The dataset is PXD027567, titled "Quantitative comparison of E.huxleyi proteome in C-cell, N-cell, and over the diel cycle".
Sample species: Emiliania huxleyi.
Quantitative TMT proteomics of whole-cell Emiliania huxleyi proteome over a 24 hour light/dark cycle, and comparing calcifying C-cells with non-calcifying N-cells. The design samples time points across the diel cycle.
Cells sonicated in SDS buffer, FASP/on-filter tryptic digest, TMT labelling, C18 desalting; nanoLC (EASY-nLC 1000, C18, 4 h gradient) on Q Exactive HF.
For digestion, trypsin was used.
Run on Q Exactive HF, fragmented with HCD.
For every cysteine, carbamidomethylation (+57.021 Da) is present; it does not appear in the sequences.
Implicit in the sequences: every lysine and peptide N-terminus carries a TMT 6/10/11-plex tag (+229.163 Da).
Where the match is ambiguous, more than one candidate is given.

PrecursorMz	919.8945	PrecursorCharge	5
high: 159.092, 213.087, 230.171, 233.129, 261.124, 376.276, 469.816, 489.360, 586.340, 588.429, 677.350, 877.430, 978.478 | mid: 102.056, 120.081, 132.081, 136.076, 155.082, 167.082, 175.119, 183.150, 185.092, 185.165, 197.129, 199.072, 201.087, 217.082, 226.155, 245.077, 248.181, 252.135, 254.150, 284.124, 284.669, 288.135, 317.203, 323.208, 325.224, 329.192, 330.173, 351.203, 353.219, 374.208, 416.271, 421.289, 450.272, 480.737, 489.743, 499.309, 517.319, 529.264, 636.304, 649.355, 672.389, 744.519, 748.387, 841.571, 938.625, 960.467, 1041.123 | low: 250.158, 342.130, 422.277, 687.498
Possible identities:
1) SVTCAETPYLFDEGSELTWVPNGDKLTTSPPGVVIK (90%)
Modifications: only the fixed ones
Monoisotopic mass: 4594.4125 Da
Intensity explained: 82%
Cleavages seen: 15 of 35
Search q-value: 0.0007
Neutral mass: 4594.436 Da
Stretches of unproven order: P8-V20, P21-S29
Peak identities:
376.276 → y1
489.360 → y2
469.816 → y7++
230.171 → cleaved tag
159.092 → Imm-W
588.429 → y3
233.129 → internal PY-CO
978.478 → b7
877.430 → b6
261.124 → internal PY
677.350 → b4
748.387 → b5
120.081 → Imm-F
841.571 → y6
938.625 → y7
517.319 → b3
155.082 → internal PG
254.150 → internal PGV
416.271 → b2
136.076 → Imm-Y
1041.123 → y16++
201.087 → internal AE
317.203 → b1
421.289 → y6++
351.203 → internal PPGV
167.082 → internal SP-H2O
374.208 → internal PYL
960.467 → b7-H2O
744.519 → y5
102.056 → Imm-E
288.135 → internal TW
450.272 → internal PPGVV
353.219 → internal PGVV
197.129 → internal VP
499.309 → b3-H2O
252.135 → internal PPG
185.092 → internal SP
217.082 → internal SE
649.355 → a4
245.077 → internal DE
636.304 → internal PYLFD
199.072 → internal SE-H2O
687.498 → y4